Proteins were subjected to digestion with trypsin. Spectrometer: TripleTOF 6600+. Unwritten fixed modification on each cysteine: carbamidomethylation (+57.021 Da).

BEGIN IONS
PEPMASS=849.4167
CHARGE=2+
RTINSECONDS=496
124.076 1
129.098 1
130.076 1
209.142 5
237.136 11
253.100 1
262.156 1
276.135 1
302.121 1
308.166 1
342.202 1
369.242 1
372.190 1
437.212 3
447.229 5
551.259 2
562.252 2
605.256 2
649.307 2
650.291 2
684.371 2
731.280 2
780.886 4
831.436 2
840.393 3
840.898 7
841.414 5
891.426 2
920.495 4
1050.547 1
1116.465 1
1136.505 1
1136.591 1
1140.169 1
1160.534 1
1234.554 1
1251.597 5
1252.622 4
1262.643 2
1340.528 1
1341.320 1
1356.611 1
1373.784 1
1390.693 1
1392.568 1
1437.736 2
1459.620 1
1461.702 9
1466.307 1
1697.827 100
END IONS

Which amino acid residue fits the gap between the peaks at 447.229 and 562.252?
A difference of 115.023 is observed; it matches aspartate (D), residue mass 115.027.

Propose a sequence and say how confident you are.
* HVAENQKIESDWNK (99%)

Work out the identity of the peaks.
- parent, 1697.827
- b2, 237.136
- y12, 1461.702
- parent-NH3 2+, 840.898
- a2, 209.142
- y3, 447.229
- b11, 1251.597
- y13 2+, 780.886
- b8, 920.495
- b4, 437.212
- b5, 551.259
- y4, 562.252
- y7, 891.426
- b10, 1136.591
- b3, 308.166
- b11-NH3, 1234.554